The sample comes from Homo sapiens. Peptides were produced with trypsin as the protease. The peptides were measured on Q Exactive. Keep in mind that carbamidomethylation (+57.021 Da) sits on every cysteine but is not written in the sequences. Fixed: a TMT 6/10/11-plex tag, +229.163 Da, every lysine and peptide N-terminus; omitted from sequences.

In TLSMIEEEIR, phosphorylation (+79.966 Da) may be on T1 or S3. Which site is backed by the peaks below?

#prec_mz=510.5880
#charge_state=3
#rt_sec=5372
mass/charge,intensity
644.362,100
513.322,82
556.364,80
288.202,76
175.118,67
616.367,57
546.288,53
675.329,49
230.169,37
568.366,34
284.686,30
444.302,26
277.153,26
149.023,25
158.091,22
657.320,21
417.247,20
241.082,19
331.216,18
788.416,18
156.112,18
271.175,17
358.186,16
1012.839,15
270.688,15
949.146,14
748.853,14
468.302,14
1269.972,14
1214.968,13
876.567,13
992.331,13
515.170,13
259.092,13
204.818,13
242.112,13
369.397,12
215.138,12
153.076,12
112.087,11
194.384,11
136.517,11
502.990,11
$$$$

The position is S3, as in TLS[+79.9663]MIEEEIR. The fragment evidence, b1 at 331.216 and b2 at 444.302, agrees with S3 but not with T1.

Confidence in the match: high, 99%
What each peak is:
112.087 immonium R-NH3
158.091 y1-NH3
175.118 y1
230.169 cleaved tag
241.082 int(EE-H2O)
259.092 int(EE)
271.175 y2-NH3
288.202 y2
331.216 b1
417.247 y3
444.302 b2
513.322 b3-H3PO4
546.288 y4
644.362 b4-H3PO4
657.320 y5-H2O
675.329 y5
788.416 y6